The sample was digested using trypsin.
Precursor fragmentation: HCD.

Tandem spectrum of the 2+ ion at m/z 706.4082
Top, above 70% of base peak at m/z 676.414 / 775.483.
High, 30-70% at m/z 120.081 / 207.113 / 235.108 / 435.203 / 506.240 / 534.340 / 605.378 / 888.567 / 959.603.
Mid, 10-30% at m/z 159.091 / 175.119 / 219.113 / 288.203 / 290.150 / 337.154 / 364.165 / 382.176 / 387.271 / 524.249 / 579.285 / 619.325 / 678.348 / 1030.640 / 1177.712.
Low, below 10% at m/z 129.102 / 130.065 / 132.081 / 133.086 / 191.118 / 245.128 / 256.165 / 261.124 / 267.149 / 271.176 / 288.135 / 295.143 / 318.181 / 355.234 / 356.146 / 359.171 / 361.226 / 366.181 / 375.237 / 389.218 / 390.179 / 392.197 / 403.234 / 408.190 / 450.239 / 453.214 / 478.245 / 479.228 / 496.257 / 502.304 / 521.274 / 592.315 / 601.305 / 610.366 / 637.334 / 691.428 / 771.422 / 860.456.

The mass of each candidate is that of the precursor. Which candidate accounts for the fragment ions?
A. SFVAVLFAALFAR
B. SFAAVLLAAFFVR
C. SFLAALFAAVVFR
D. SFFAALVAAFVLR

SFFAALVAAFVLR (D). Tally of matched b and y ions: 3 for A, 3 for B, 3 for C and 16 for D.

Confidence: 99%
Explained peaks: 120.08 is immonium F, 175.12 is y1, 191.12 is internal FA-28, 207.11 is a2, 219.11 is internal FA, 235.11 is b2, 256.17 is internal AAL, 267.15 is internal FF-28, 271.18 is y2-17, 288.20 is y2, 290.15 is internal FAA, 295.14 is internal FF, 318.18 is internal AFV, 355.23 is internal AALV, 364.17 is b3-18, 366.18 is internal FFA, 382.18 is b3, 387.27 is y3, 389.22 is internal VAAF, 403.23 is internal FAAL, 435.20 is b4-18, 453.21 is b4, 496.26 is a5, 506.24 is b5-18, 524.25 is b5, 534.34 is y4, 605.38 is y5, 619.33 is b6-18, 637.33 is b6, 676.41 is y6, 775.48 is y7, 888.57 is y8, 959.60 is y9, 1030.64 is y10, 1177.71 is y11